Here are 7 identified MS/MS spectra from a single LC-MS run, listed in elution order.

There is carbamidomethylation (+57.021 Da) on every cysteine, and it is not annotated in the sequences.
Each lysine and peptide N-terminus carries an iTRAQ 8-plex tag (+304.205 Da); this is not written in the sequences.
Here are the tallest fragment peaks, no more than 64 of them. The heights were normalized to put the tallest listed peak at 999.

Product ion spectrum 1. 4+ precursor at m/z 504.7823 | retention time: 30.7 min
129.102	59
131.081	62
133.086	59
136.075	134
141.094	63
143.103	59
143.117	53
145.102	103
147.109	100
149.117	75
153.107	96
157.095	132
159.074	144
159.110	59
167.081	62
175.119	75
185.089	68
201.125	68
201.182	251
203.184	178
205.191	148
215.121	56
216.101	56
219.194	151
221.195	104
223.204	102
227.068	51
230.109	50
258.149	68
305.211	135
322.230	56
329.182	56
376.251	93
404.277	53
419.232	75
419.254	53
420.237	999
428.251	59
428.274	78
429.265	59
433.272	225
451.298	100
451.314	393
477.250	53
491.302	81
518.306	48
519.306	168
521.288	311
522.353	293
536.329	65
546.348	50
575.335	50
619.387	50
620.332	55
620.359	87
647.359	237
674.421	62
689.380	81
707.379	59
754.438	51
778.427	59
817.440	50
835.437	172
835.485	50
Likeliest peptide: DTVSAGVTGAVTMAK
Chance of being right: 0.99
Modifications: only the fixed ones
Formula: C72[13C]14H150N22[15N]2O28S
Cleavages seen: 9 of 14
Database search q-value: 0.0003
Neutral mass: 2015.100 Da
Stretches of unproven order: V7-V11, T12-M13
Interpreted peaks:
129.102	59	unknown
131.081	62	unknown
133.086	59	unknown
136.075	134	unknown
141.094	63	unknown
143.103	59	unknown
143.117	53	unknown
145.102	103	unknown
147.109	100	unknown
149.117	75	unknown
153.107	96	unknown
157.095	132	unknown
159.074	144	unknown
159.110	59	unknown
167.081	62	unknown
175.119	75	unknown
185.089	68	unknown
201.125	68	unknown
201.182	251	unknown
203.184	178	unknown
205.191	148	unknown
215.121	56	unknown
216.101	56	unknown
219.194	151	unknown
221.195	104	unknown
223.204	102	unknown
227.068	51	unknown
230.109	50	unknown
258.149	68	unknown
305.211	135	cleaved tag
322.230	56	unknown
329.182	56	int AGVT
376.251	93	unknown
404.277	53	unknown
419.232	75	unknown
419.254	53	unknown
420.237	999	b1
428.251	59	unknown
428.274	78	unknown
429.265	59	unknown
433.272	225	unknown
451.298	100	unknown
451.314	393	y1
477.250	53	unknown
491.302	81	unknown
518.306	48	unknown
519.306	168	unknown
521.288	311	b2
522.353	293	y2
536.329	65	unknown
546.348	50	unknown
575.335	50	unknown
619.387	50	unknown
620.332	55	unknown
620.359	87	b3
647.359	237	unknown
674.421	62	unknown
689.380	81	b4-H2O
707.379	59	b4
754.438	51	y4
778.427	59	b5
817.440	50	b6-H2O
835.437	172	b6
835.485	50	y5-H2O

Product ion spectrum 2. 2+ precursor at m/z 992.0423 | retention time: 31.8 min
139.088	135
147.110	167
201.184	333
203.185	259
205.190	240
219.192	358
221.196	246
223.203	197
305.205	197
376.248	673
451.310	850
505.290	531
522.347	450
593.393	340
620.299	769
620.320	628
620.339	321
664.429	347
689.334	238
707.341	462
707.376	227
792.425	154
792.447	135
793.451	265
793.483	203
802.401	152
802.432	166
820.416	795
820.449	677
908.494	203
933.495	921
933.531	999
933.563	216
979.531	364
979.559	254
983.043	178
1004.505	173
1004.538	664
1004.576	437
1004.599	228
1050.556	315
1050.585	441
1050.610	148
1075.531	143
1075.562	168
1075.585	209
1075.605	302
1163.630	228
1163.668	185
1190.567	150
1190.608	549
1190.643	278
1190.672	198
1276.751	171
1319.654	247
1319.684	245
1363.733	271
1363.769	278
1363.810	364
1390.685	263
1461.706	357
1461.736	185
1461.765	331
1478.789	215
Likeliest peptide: AEDSLLAADEAAAK
Chance of being right: 0.99
Modifications: only the fixed ones
Formula: C71[13C]14H143N21[15N]2O30
Cleavages seen: 13 of 13
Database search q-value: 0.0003
Neutral mass: 1982.070 Da
Stretches of unproven order: none
Interpreted peaks:
139.088	135	unknown
147.110	167	unknown
201.184	333	unknown
203.185	259	unknown
205.190	240	unknown
219.192	358	unknown
221.196	246	unknown
223.203	197	unknown
305.205	197	unknown
376.248	673	b1
451.310	850	y1
505.290	531	b2
522.347	450	y2
593.393	340	y3
620.299	769	unknown
620.320	628	b3
620.339	321	unknown
664.429	347	y4
689.334	238	b4-H2O
707.341	462	b4
707.376	227	unknown
792.425	154	unknown
792.447	135	unknown
793.451	265	unknown
793.483	203	y5
802.401	152	unknown
802.432	166	b5-H2O
820.416	795	unknown
820.449	677	b5
908.494	203	y6
933.495	921	unknown
933.531	999	b6
933.563	216	unknown
979.531	364	y7
979.559	254	unknown
983.043	178	precursor-H2O(2+)
1004.505	173	unknown
1004.538	664	b7
1004.576	437	unknown
1004.599	228	unknown
1050.556	315	unknown
1050.585	441	y8
1050.610	148	unknown
1075.531	143	unknown
1075.562	168	unknown
1075.585	209	b8
1075.605	302	unknown
1163.630	228	unknown
1163.668	185	y9
1190.567	150	unknown
1190.608	549	b9
1190.643	278	unknown
1190.672	198	unknown
1276.751	171	y10
1319.654	247	b10
1319.684	245	unknown
1363.733	271	unknown
1363.769	278	y11
1363.810	364	unknown
1390.685	263	b11
1461.706	357	unknown
1461.736	185	b12
1461.765	331	y12-NH3
1478.789	215	y12

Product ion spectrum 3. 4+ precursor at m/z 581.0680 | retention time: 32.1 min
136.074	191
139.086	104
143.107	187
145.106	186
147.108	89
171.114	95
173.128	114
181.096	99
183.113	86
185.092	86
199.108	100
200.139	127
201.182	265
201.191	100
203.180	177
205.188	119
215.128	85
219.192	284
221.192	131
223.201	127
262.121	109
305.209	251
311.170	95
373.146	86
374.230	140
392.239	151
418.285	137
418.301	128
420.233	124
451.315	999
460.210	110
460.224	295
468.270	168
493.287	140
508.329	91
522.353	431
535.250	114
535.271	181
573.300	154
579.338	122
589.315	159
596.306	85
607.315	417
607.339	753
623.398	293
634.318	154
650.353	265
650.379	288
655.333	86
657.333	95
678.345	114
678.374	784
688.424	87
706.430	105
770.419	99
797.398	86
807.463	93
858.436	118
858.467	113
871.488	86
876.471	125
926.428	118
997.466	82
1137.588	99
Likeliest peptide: STGGAPTFNITVTM[Oxidation]TAK
Chance of being right: 0.99
Modifications: oxidation on M14
Formula: C87[13C]14H169N25[15N]2O32S
Cleavages seen: 10 of 16
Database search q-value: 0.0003
Neutral mass: 2320.243 Da
Stretches of unproven order: P6-T7, F8-N9, I10-V12, T13-M14
Interpreted peaks:
136.074	191	unknown
139.086	104	unknown
143.107	187	unknown
145.106	186	unknown
147.108	89	unknown
171.114	95	unknown
173.128	114	unknown
181.096	99	unknown
183.113	86	unknown
185.092	86	unknown
199.108	100	unknown
200.139	127	unknown
201.182	265	unknown
201.191	100	unknown
203.180	177	unknown
205.188	119	unknown
215.128	85	unknown
219.192	284	unknown
221.192	131	unknown
223.201	127	unknown
262.121	109	unknown
305.209	251	cleaved tag
311.170	95	unknown
373.146	86	unknown
374.230	140	unknown
392.239	151	b1
418.285	137	unknown
418.301	128	unknown
420.233	124	unknown
451.315	999	y1
460.210	110	unknown
460.224	295	unknown
468.270	168	unknown
493.287	140	b2
508.329	91	unknown
522.353	431	y2
535.250	114	unknown
535.271	181	unknown
573.300	154	int PTFNI
579.338	122	a4
589.315	159	b4-H2O
596.306	85	unknown
607.315	417	unknown
607.339	753	b4
623.398	293	y3
634.318	154	unknown
650.353	265	unknown
650.379	288	a5
655.333	86	unknown
657.333	95	unknown
678.345	114	unknown
678.374	784	b5
688.424	87	unknown
706.430	105	unknown
770.419	99	unknown
797.398	86	unknown
807.463	93	unknown
858.436	118	unknown
858.467	113	b7-H2O
871.488	86	y5
876.471	125	b7
926.428	118	unknown
997.466	82	unknown
1137.588	99	b9

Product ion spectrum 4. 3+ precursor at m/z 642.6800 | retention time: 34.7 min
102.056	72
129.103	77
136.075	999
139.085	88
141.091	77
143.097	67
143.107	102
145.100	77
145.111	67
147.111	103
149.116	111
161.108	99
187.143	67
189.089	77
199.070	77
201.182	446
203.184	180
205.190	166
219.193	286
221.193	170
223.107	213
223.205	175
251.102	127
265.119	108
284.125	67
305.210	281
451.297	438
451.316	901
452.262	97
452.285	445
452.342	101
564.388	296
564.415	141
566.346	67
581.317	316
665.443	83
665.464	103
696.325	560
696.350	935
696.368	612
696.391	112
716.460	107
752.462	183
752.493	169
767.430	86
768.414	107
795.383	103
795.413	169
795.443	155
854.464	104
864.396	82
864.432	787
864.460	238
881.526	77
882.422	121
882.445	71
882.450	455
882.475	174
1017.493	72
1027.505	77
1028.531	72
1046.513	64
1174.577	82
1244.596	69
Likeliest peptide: FEDVSYESTLK
Chance of being right: 0.99
Modifications: only the fixed ones
Formula: C73[13C]14H136N18[15N]2O28
Cleavages seen: 9 of 10
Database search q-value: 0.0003
Neutral mass: 1925.018 Da
Stretches of unproven order: T9-L10
Interpreted peaks:
102.056	72	immonium E
129.103	77	unknown
136.075	999	immonium Y
139.085	88	unknown
141.091	77	unknown
143.097	67	unknown
143.107	102	unknown
145.100	77	unknown
145.111	67	unknown
147.111	103	unknown
149.116	111	unknown
161.108	99	unknown
187.143	67	unknown
189.089	77	unknown
199.070	77	unknown
201.182	446	unknown
203.184	180	unknown
205.190	166	unknown
219.193	286	unknown
221.193	170	unknown
223.107	213	int SY-CO
223.205	175	unknown
251.102	127	int SY
265.119	108	unknown
284.125	67	unknown
305.210	281	cleaved tag
451.297	438	unknown
451.316	901	y1
452.262	97	unknown
452.285	445	b1
452.342	101	unknown
564.388	296	unknown
564.415	141	unknown
566.346	67	unknown
581.317	316	b2
665.443	83	y3
665.464	103	unknown
696.325	560	unknown
696.350	935	b3
696.368	612	unknown
696.391	112	unknown
716.460	107	unknown
752.462	183	unknown
752.493	169	y4
767.430	86	unknown
768.414	107	unknown
795.383	103	unknown
795.413	169	b4
795.443	155	unknown
854.464	104	unknown
864.396	82	unknown
864.432	787	b5-H2O
864.460	238	unknown
881.526	77	y5
882.422	121	unknown
882.445	71	unknown
882.450	455	b5
882.475	174	unknown
1017.493	72	unknown
1027.505	77	b6-H2O
1028.531	72	unknown
1046.513	64	unknown
1174.577	82	b7
1244.596	69	unknown

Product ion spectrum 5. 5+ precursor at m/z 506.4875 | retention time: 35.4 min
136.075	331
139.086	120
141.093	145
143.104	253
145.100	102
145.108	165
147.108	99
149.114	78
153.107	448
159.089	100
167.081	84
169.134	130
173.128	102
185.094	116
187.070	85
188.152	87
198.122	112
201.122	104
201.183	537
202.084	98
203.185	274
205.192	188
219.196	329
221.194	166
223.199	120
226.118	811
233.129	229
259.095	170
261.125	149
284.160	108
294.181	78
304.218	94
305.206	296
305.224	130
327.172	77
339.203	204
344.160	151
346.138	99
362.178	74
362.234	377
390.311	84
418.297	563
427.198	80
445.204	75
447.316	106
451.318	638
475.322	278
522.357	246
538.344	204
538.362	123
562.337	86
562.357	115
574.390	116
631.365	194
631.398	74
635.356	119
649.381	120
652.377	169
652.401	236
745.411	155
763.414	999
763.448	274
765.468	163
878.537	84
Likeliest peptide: LSGSNPYTTVTPQIINSK
Chance of being right: 0.90
Modifications: only the fixed ones
Formula: C98[13C]14H186N28[15N]2O35
Cleavages seen: 8 of 17
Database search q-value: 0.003
Neutral mass: 2527.401 Da
Stretches of unproven order: S2-G3, P6-I14
Interpreted peaks:
136.075	331	immonium Y
139.086	120	unknown
141.093	145	unknown
143.104	253	unknown
145.100	102	unknown
145.108	165	unknown
147.108	99	unknown
149.114	78	unknown
153.107	448	unknown
159.089	100	unknown
167.081	84	unknown
169.134	130	unknown
173.128	102	unknown
185.094	116	unknown
187.070	85	unknown
188.152	87	unknown
198.122	112	unknown
201.122	104	unknown
201.183	537	unknown
202.084	98	unknown
203.185	274	unknown
205.192	188	unknown
219.196	329	unknown
221.194	166	unknown
223.199	120	unknown
226.118	811	unknown
233.129	229	unknown
259.095	170	unknown
261.125	149	unknown
284.160	108	unknown
294.181	78	unknown
304.218	94	unknown
305.206	296	unknown
305.224	130	unknown
327.172	77	unknown
339.203	204	int PQI
344.160	151	unknown
346.138	99	int SGSN
362.178	74	unknown
362.234	377	unknown
390.311	84	unknown
418.297	563	b1
427.198	80	unknown
445.204	75	unknown
447.316	106	unknown
451.318	638	y1
475.322	278	unknown
522.357	246	unknown
538.344	204	y2
538.362	123	unknown
562.337	86	unknown
562.357	115	b3
574.390	116	unknown
631.365	194	b4-H2O
631.398	74	unknown
635.356	119	y3-NH3
649.381	120	b4
652.377	169	unknown
652.401	236	y3
745.411	155	b5-H2O
763.414	999	b5
763.448	274	unknown
765.468	163	y4
878.537	84	unknown

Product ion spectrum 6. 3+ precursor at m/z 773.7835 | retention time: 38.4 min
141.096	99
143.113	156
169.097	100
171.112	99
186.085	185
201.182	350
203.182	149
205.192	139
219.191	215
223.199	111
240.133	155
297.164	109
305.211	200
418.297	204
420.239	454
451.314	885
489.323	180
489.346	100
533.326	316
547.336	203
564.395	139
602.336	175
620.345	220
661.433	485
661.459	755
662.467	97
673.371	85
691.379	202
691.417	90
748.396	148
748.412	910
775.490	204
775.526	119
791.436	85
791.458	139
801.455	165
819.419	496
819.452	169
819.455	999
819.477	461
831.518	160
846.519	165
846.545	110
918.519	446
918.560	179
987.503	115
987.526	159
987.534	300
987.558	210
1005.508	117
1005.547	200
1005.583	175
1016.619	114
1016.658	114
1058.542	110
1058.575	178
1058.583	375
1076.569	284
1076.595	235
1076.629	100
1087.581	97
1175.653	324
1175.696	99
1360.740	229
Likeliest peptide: DLSAGAVSAVQGIANPIK
Chance of being right: 0.99
Modifications: only the fixed ones
Formula: C88[13C]14H175N27[15N]2O31
Cleavages seen: 16 of 17
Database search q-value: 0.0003
Neutral mass: 2318.329 Da
Stretches of unproven order: A4-G5
Interpreted peaks:
141.096	99	unknown
143.113	156	unknown
169.097	100	unknown
171.112	99	int AV
186.085	185	int QG
201.182	350	unknown
203.182	149	unknown
205.192	139	unknown
219.191	215	unknown
223.199	111	unknown
240.133	155	unknown
297.164	109	unknown
305.211	200	cleaved tag
418.297	204	unknown
420.239	454	b1
451.314	885	y1
489.323	180	unknown
489.346	100	unknown
533.326	316	b2
547.336	203	unknown
564.395	139	y2
602.336	175	b3-H2O
620.345	220	b3
661.433	485	unknown
661.459	755	y3
662.467	97	y3 isotope
673.371	85	b4-H2O
691.379	202	unknown
691.417	90	unknown
748.396	148	unknown
748.412	910	b5
775.490	204	y4
775.526	119	unknown
791.436	85	unknown
791.458	139	a6
801.455	165	b6-H2O
819.419	496	unknown
819.452	169	b6
819.455	999	unknown
819.477	461	unknown
831.518	160	unknown
846.519	165	unknown
846.545	110	y5
918.519	446	b7
918.560	179	unknown
987.503	115	unknown
987.526	159	unknown
987.534	300	b8-H2O
987.558	210	unknown
1005.508	117	unknown
1005.547	200	b8
1005.583	175	unknown
1016.619	114	unknown
1016.658	114	y7
1058.542	110	unknown
1058.575	178	b9-H2O
1058.583	375	unknown
1076.569	284	unknown
1076.595	235	b9
1076.629	100	unknown
1087.581	97	unknown
1175.653	324	b10
1175.696	99	unknown
1360.740	229	b12

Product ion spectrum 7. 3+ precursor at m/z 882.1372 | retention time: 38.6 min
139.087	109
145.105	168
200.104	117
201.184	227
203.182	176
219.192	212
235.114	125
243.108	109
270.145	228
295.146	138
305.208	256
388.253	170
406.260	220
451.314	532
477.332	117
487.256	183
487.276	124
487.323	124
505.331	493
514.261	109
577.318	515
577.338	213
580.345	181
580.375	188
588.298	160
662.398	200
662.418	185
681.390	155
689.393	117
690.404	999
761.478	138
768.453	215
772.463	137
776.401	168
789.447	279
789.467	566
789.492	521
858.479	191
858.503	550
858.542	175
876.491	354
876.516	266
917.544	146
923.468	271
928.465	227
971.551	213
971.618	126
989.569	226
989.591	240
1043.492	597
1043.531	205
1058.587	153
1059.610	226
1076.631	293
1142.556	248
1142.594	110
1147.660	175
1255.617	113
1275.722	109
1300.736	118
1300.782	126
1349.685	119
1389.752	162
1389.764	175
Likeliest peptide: TGNLVSLSAQNLVDCSTEK
Chance of being right: 0.99
Modifications: only the fixed ones
Formula: C97[13C]14H190N30[15N]2O39S
Cleavages seen: 15 of 18
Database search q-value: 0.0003
Neutral mass: 2643.390 Da
Stretches of unproven order: G2-N3, S16-E18
Interpreted peaks:
139.087	109	unknown
145.105	168	unknown
200.104	117	int AQ
201.184	227	unknown
203.182	176	unknown
219.192	212	unknown
235.114	125	unknown
243.108	109	int QN
270.145	228	unknown
295.146	138	unknown
305.208	256	unknown
388.253	170	unknown
406.260	220	b1
451.314	532	y1
477.332	117	unknown
487.256	183	unknown
487.276	124	unknown
487.323	124	unknown
505.331	493	unknown
514.261	109	unknown
577.318	515	b3
577.338	213	unknown
580.345	181	unknown
580.375	188	unknown
588.298	160	unknown
662.398	200	unknown
662.418	185	unknown
681.390	155	unknown
689.393	117	unknown
690.404	999	b4
761.478	138	a5
768.453	215	y4
772.463	137	b5-NH3
776.401	168	unknown
789.447	279	unknown
789.467	566	b5
789.492	521	unknown
858.479	191	unknown
858.503	550	b6-H2O
858.542	175	unknown
876.491	354	unknown
876.516	266	b6
917.544	146	unknown
923.468	271	unknown
928.465	227	y5
971.551	213	unknown
971.618	126	unknown
989.569	226	unknown
989.591	240	b7
1043.492	597	y6
1043.531	205	unknown
1058.587	153	unknown
1059.610	226	b8-NH3
1076.631	293	b8
1142.556	248	y7
1142.594	110	unknown
1147.660	175	b9
1255.617	113	unknown
1275.722	109	b10
1300.736	118	unknown
1300.782	126	unknown
1349.685	119	unknown
1389.752	162	unknown
1389.764	175	b11

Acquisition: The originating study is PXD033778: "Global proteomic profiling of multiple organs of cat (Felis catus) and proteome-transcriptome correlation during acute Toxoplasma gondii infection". Material from Felis catus was analysed. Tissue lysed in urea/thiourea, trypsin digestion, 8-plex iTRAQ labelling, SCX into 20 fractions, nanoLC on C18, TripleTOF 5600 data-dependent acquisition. Sample conditions: time: 7 days post-infection. enzyme=trypsin. The mass spectrometer was TripleTOF 5600.